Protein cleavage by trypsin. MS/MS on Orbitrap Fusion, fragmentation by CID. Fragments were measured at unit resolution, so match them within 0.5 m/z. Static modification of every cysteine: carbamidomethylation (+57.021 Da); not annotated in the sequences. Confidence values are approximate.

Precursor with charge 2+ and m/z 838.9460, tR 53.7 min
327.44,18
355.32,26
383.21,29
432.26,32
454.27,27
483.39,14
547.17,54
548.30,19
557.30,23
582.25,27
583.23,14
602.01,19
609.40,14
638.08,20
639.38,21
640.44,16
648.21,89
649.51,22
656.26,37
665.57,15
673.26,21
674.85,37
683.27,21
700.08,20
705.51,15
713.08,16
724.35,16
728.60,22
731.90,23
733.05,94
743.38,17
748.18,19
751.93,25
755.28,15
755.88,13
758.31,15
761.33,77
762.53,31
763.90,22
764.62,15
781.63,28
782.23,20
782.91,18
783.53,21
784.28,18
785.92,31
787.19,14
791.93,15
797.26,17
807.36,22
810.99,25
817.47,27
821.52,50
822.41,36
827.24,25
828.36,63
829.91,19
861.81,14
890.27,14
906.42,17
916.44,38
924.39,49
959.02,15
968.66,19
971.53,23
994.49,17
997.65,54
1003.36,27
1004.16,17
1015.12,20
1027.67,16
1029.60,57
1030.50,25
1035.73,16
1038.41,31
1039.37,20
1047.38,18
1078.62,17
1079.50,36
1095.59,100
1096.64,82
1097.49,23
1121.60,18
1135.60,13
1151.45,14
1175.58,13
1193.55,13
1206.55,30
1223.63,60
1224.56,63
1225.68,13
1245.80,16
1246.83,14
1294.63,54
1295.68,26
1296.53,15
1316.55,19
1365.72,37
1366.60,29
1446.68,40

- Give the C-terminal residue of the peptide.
  Arginine, symbol R.

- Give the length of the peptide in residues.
  Its length is 16 residues.

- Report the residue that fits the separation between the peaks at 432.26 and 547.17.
  Taking the difference yields 114.91, in agreement with aspartate (D), residue mass 115.03.

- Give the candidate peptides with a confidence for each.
  LVVAAQGNYLTDAEGR (99%)

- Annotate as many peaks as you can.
  a4: 355.32
b4: 383.21
y4: 432.26
b5: 454.27
y5: 547.17
y5 iso1: 548.30
b6: 582.25
b6 iso1: 583.23
b7: 639.38
y6: 648.21
y13(2+): 683.27
y14(2+): 733.05
y7-18: 743.38
y7: 761.33
y7 iso1: 762.53
p-18(2+): 829.91
y8-18: 906.42
b9: 916.44
y8: 924.39
b10: 1029.60
b10 iso1: 1030.50
y9: 1038.41
y9 iso1: 1039.37
y10: 1095.59
y10 iso1: 1096.64
y11: 1223.63
b12: 1245.80
b12 iso1: 1246.83
y12: 1294.63
y12 iso1: 1295.68
b13: 1316.55
y13: 1365.72
y13 iso1: 1366.60